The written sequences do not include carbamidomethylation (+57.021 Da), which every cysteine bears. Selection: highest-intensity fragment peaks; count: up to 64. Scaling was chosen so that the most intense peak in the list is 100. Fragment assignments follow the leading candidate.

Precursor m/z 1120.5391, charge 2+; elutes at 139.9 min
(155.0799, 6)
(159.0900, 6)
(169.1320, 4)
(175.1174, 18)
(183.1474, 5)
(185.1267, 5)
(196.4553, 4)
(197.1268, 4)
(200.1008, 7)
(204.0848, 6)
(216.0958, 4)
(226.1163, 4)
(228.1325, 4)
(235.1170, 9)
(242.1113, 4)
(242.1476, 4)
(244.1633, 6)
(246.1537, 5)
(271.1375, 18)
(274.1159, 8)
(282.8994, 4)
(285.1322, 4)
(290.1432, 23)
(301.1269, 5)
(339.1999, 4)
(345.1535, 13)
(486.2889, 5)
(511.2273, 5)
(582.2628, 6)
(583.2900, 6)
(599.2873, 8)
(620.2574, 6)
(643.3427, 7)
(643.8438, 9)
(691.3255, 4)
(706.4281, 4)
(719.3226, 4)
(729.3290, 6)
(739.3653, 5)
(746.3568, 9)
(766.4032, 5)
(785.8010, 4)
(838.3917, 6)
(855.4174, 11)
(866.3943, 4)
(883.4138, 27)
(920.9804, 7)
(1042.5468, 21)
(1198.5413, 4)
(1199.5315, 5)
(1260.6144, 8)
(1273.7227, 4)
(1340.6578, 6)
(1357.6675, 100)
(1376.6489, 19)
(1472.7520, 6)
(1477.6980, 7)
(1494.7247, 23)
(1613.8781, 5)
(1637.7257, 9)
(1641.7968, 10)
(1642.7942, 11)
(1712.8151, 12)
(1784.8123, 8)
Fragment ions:
175.1174 → y(1)
290.1432 → y(2)
620.2574 → y(6)
719.3226 → y(7)
1042.5468 → y(10)
1260.6144 → y(12)
1357.6675 → y(13)
1494.7247 → y(14)
1641.7968 → y(15)
1712.8151 → y(16)
271.1375 → b(3)
599.2873 → b(6)
746.3568 → b(7)
883.4138 → b(8)
1198.5413 → b(11)
1477.6980 → y(14)-17
511.2273 → b(5)-17
582.2628 → b(6)-17
729.3290 → b(7)-17
866.3943 → b(8)-17
855.4174 → a(8)
216.0958 → int SGA
235.1170 → int HP
285.1322 → int FH
301.1269 → int NW
159.0900 → immonium W
1642.7942 → y(15) iso1
What it could be:
#1 GVNWAAFHPSMPLIVSGADDR (confidence 90%)
Mods: none
Molecular formula: C100H150N28O29S
Calculated monoisotopic mass: 2239.0844 Da
Cleavages seen: 11 of 20
Taxon: Sparus aurata
Observed mass: 2239.064 Da
Order taken from the database: G1-N3, W4-A5, S10-M11, P12-I14, S16-D19

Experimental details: Sample from Sparus aurata. Sample details: material: skin mucus; treatment: repeated net-handling. The digesting enzyme was trypsin. The data come from Q Exactive.